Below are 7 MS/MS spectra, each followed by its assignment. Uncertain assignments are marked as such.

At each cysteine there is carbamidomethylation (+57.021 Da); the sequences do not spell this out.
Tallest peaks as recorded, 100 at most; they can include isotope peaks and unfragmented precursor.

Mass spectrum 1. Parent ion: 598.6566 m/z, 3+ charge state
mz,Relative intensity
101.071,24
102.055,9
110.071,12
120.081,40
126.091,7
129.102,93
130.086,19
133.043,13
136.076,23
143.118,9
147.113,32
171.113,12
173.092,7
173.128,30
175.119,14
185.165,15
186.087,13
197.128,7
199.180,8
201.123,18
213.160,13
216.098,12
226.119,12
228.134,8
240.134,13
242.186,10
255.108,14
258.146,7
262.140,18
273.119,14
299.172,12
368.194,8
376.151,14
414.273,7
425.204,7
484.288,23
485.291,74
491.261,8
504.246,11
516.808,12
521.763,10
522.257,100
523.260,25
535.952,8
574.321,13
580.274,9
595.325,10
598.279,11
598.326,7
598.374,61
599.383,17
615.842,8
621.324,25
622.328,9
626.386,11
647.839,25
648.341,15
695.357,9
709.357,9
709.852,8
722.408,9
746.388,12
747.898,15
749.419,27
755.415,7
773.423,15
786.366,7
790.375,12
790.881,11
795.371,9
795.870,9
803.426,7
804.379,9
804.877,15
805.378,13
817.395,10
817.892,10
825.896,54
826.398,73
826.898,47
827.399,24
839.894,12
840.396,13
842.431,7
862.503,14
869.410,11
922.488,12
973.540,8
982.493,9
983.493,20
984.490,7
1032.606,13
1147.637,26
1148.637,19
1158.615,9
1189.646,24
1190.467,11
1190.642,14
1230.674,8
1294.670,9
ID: IGQSIM[+15.9949]N[+0.9840]GIIKVPYDK selected as M+1
Match confidence: almost certain
Alternative assignments: none in contention
Chemical formula: C80H133N19O25S; Matched intensity: 39%; Backbone bonds with an ion: 12 of 15; Neutral mass: 1792.948 Da (M+1 peak)
Marked peaks: 101.071 = immonium Q; 129.102 = y1-H2O; 130.086 = y1-NH3; 136.076 = immonium Y; 143.118 = a2; 147.113 = y1; 171.113 = b2; 255.108 = internal GQS-H2O; 262.140 = y2; 273.119 = internal GQS; 299.172 = b3; 368.194 = b4-H2O; 376.151 = internal IM[+15.9949]N[+0.9840]; 425.204 = y3; 504.246 = y4-H2O; 516.808 = y9 2+; 522.257 = y4; 523.260 = y4 iso1; 574.321 = y10 2+; 598.326 = precursor 3+; 615.842 = y11-CH4SO 2+; 621.324 = y5; 622.328 = y5 iso1; 647.839 = y11 2+; 648.341 = y11 2+ iso1; 747.898 = y13 2+; 749.419 = y6; 862.503 = y7; 1032.606 = y9; 1147.637 = y10; 1148.637 = y10 iso1; 1230.674 = y11-CH4SO; 1294.670 = y11

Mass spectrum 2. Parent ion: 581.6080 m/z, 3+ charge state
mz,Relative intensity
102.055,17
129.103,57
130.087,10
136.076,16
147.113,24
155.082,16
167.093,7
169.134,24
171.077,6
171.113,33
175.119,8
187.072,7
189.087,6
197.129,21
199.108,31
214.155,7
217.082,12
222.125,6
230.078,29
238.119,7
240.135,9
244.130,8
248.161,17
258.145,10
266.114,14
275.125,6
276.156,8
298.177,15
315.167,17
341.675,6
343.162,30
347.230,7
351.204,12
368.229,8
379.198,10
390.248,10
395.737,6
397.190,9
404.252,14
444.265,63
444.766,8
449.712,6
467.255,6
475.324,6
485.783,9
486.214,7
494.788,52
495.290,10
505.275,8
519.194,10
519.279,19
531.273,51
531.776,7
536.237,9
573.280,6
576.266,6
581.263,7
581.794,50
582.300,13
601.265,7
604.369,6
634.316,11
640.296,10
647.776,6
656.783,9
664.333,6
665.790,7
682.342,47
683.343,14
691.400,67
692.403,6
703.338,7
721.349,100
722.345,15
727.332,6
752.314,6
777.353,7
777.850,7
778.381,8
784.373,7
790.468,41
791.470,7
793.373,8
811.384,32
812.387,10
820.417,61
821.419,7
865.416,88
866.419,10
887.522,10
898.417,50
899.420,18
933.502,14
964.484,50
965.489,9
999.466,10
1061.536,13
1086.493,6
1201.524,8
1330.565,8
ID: no confident match
Neutral mass: 1741.802 Da

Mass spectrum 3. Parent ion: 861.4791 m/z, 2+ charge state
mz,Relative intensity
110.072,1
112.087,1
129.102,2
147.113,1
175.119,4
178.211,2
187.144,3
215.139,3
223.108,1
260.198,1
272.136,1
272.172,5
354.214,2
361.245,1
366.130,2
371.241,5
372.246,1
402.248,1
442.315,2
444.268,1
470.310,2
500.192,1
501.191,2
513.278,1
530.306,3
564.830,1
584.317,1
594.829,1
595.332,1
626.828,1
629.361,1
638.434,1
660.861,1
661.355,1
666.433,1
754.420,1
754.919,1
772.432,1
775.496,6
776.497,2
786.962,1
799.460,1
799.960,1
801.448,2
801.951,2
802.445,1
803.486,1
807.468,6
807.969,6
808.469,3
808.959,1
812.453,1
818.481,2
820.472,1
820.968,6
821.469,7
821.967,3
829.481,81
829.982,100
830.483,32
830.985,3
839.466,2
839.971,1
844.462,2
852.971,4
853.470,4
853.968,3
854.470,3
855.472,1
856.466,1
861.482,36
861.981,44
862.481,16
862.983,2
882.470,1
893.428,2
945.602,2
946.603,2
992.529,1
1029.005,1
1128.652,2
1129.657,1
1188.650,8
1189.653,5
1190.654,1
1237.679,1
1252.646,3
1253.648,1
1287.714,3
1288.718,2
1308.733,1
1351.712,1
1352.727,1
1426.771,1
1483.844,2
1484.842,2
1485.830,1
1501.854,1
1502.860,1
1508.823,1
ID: none found
Neutral mass: 1720.944 Da

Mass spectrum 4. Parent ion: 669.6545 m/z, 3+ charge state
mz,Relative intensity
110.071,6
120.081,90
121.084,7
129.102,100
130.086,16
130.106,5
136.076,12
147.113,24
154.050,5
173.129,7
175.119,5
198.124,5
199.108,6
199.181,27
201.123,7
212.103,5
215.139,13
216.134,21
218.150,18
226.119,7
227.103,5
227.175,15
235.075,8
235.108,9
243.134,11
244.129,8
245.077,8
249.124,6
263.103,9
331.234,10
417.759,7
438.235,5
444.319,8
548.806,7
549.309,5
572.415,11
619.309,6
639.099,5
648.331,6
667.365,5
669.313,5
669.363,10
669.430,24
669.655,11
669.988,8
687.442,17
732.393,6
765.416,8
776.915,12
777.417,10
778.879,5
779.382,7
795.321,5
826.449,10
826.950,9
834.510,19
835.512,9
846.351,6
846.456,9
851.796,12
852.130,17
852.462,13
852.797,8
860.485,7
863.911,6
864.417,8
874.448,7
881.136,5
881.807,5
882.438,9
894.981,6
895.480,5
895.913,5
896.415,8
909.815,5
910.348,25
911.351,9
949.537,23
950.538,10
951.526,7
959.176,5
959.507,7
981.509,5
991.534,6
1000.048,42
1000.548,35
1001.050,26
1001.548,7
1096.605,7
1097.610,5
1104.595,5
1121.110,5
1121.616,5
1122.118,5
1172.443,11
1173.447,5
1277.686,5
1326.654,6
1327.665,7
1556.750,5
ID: SKSM[+15.9949]TEDDFDFDKLLAK selected as M+1
Match confidence: almost certain
Alternative assignments: none in contention
Chemical formula: C87H136N20O32S; Matched intensity: 52%; Backbone bonds with an ion: 13 of 16; Neutral mass: 2005.942 Da (M+1 peak)
Marked peaks: 120.081 = immonium F; 121.084 = immonium F iso1; 129.102 = y1-H2O; 130.086 = y1-NH3; 130.106 = y1-H2O iso1; 147.113 = y1; 198.124 = b2-H2O; 199.108 = b2-NH3; 201.123 = y2-NH3; 216.134 = b2; 218.150 = y2; 331.234 = y3; 417.759 = y7 2+; 444.319 = y4; 548.806 = y9 2+; 549.309 = y9 2+ iso1; 572.415 = y5; 669.313 = precursor 3+; 669.655 = precursor 3+ iso1; 669.988 = precursor 3+ iso2; 687.442 = y6; 778.879 = y13 2+; 779.382 = y13 2+ iso1; 795.321 = b7; 834.510 = y7; 835.512 = y7 iso1; 846.351 = b8-CH4SO; 863.911 = y15-CH4SO 2+; 864.417 = y15-CH4SO 2+ iso1; 895.913 = y15 2+; 896.415 = y15 2+ iso1; 910.348 = b8; 911.351 = b8 iso1; 949.537 = y8; 950.538 = y8 iso1; 951.526 = y8 iso2; 1096.605 = y9; 1097.610 = y9 iso1; 1172.443 = b10; 1173.447 = b10 iso1; 1326.654 = y11; 1327.665 = y11 iso1; 1556.750 = y13

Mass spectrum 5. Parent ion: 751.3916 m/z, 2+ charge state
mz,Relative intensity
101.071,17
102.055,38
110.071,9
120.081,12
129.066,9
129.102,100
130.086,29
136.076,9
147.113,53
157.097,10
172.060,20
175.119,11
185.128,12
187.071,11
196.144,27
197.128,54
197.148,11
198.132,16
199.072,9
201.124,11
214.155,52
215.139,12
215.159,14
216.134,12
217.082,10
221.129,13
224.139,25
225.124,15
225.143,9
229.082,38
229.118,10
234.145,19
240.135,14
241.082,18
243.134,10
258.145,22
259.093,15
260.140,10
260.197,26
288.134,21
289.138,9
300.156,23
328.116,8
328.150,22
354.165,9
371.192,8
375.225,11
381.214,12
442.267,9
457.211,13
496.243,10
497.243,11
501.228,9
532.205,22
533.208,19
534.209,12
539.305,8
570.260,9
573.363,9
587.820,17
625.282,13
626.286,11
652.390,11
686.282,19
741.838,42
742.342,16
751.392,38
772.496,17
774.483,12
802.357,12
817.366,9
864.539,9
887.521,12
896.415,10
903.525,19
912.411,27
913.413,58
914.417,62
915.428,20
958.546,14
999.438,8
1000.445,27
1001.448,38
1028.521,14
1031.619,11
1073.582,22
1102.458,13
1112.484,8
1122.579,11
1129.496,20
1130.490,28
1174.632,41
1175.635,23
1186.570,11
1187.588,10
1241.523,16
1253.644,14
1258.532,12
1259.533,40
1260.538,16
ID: [+42.0106]-EGVTDADAKEAILK
Match confidence: almost certain
Alternative assignments: none in contention
Chemical formula: C64H108N16O25; Matched intensity: 33%; Backbone bonds with an ion: 10 of 13; Neutral mass: 1500.769 Da
Marked peaks: 102.055 = immonium E; 129.102 = y1-H2O; 130.086 = y1-NH3; 147.113 = y1; 172.060 = b1; 229.082 = b2; 240.135 = internal GVT-H2O; 258.145 = internal GVT; 260.197 = y2; 300.156 = a3; 328.150 = b3; 442.267 = internal KEAI; 573.363 = y5; 587.820 = y11 2+; 751.392 = precursor 2+; 772.496 = y7; 887.521 = y8; 1073.582 = y10; 1112.484 = b11-NH3; 1129.496 = b11; 1130.490 = b11 iso1; 1174.632 = y11; 1175.635 = y11 iso1

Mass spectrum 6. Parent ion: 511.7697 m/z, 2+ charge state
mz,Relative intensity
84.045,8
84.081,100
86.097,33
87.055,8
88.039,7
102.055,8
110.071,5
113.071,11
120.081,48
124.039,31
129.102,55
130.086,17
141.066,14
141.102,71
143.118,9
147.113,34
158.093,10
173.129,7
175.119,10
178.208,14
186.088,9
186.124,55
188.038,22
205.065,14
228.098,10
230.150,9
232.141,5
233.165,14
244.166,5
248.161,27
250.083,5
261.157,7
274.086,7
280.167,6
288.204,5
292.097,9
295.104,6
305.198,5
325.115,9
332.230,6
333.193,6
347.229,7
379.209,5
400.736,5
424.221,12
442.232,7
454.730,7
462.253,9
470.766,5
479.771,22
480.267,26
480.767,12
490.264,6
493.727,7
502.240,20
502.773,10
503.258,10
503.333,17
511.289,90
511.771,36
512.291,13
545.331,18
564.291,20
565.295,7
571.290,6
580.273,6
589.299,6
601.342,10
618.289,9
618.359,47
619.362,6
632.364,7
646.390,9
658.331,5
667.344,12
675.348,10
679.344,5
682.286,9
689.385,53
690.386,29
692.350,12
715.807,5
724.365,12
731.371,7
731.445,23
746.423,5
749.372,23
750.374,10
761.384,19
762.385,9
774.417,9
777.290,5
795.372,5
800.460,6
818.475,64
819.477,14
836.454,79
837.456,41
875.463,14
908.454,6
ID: GM[+15.9949]SIDSIRK
Match confidence: almost certain
Alternative assignments: none in contention
Chemical formula: C41H75N13O15S; Matched intensity: 34%; Backbone bonds with an ion: 5 of 8; Neutral mass: 1021.525 Da
Marked peaks: 84.081 = immonium K-NH3; 86.097 = immonium L/I; 88.039 = immonium D; 129.102 = y1-H2O; 130.086 = y1-NH3; 141.066 = b2-CH4SO; 147.113 = y1; 205.065 = b2; 228.098 = b3-CH4SO; 274.086 = b3-H2O; 292.097 = b3; 400.736 = y7-H2O 2+; 479.771 = precursor-CH4SO 2+; 480.267 = precursor-CH4SO 2+ iso1; 480.767 = precursor-CH4SO 2+ iso2; 503.258 = precursor-NH3 2+; 503.333 = y4; 511.771 = precursor 2+; 618.359 = y5; 619.362 = y5 iso1; 731.445 = y6; 800.460 = y7-H2O; 818.475 = y7; 819.477 = y7 iso1

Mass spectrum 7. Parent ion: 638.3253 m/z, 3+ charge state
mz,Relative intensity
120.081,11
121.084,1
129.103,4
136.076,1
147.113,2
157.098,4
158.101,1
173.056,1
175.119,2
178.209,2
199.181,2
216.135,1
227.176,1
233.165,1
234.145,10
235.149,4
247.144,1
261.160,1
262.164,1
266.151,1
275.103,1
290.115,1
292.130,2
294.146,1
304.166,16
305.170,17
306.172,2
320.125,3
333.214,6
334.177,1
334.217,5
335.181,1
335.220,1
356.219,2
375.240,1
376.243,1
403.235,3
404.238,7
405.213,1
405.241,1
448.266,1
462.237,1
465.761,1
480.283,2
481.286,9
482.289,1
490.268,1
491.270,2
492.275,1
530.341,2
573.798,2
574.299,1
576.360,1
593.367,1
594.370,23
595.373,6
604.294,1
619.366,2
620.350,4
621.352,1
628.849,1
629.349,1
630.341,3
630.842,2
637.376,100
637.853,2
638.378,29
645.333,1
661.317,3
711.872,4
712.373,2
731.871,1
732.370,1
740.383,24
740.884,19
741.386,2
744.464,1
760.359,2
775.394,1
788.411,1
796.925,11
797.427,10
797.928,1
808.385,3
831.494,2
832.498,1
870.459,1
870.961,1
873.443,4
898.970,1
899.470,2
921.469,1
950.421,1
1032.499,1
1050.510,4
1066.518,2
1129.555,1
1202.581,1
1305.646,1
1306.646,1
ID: N[+0.9840]GFLGYISEREDLNKR selected as M+1
Match confidence: almost certain
Alternative assignments: none in contention
Chemical formula: C83H130N24O28; Matched intensity: 26%; Backbone bonds with an ion: 10 of 15; Neutral mass: 1911.954 Da (M+1 peak)
Marked peaks: 120.081 = immonium F; 121.084 = immonium F iso1; 136.076 = immonium Y; 173.056 = b2; 175.119 = y1; 292.130 = a3; 320.125 = b3; 334.177 = internal LGY; 465.761 = y7 2+; 530.341 = y4; 573.798 = y9 2+; 574.299 = y9 2+ iso1; 630.341 = y10 2+; 630.842 = y10 2+ iso1; 711.872 = y11 2+; 712.373 = y11 2+ iso1; 731.871 = y12-NH3 2+; 732.370 = y12-NH3 2+ iso1; 740.383 = y12 2+; 740.884 = y12 2+ iso1; 741.386 = y12 2+ iso2; 788.411 = y13-NH3 2+; 796.925 = y13 2+; 797.427 = y13 2+ iso1; 797.928 = y13 2+ iso2; 870.459 = y14 2+; 870.961 = y14 2+ iso1; 898.970 = y15 2+; 899.470 = y15 2+ iso1; 1129.555 = y9-NH3

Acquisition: This one is from Borreliella burgdorferi.